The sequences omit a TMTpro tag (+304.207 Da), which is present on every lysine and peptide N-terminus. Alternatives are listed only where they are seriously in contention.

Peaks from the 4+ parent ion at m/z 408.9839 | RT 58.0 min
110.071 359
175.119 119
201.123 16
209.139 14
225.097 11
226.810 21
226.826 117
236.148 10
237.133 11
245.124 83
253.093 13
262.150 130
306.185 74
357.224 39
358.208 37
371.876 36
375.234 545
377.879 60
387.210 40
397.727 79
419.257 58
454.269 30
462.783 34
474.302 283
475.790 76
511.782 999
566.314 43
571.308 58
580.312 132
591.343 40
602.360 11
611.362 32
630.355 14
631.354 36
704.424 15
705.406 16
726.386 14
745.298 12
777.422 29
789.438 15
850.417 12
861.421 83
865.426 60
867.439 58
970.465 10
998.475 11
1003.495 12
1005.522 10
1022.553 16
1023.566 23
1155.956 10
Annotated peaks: 175.119 -> y_1 +R | 262.150 -> y_2 +S | 375.234 -> y_3 +L | 474.302 -> y_4 +V | 611.362 -> y_5 +H | 306.185 -> y_5²⁺ | 726.386 -> y_6 +D | 397.727 -> b_4²⁺ | 454.269 -> b_5²⁺ +L | 1022.553 -> b_6 +D | 511.782 -> b_6²⁺ | 580.312 -> b_7²⁺ +H | 387.210 -> b_7³⁺ | 245.124 -> y_2-NH3 | 357.224 -> y_3-H2O | 358.208 -> y_3-NH3 | 777.422 -> b_4-NH3 | 1005.522 -> b_6-NH3 | 571.308 -> b_7-H2O²⁺ | 201.123 -> LS internal | 209.139 -> HV-CO internal | 225.097 -> DH-CO internal | 237.133 -> HV internal | 253.093 -> DH internal | 110.071 -> immonium H
Potential peptides:
1. FRGELDHVLSR (confidence 99%)
PTMs: only the fixed ones
Formula: C66[13C]7H118N20[15N]2O20
Calculated monoisotopic mass: 1631.9068 Da
Error: -0.2 ppm
Matched intensity: 78%
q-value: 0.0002
Protein match: Ribonuclease R (vacB, Q6MQN7)
Location: 60-70
Precursor neutral mass: 1631.906 Da
Order not fixed by the main ion series: F1-E4

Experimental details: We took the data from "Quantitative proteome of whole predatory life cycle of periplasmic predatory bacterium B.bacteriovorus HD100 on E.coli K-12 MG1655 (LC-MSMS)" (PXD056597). Source species: Bdellovibrio bacteriovorus HD100. Conditions of this sample: strain: HD100 and K-12 MG1655; material: cell pellet; genotype: wild type; medium: Ca/HEPES buffer. Peptides were produced with trypsin as the protease. Which instrument? Orbitrap Fusion Lumos.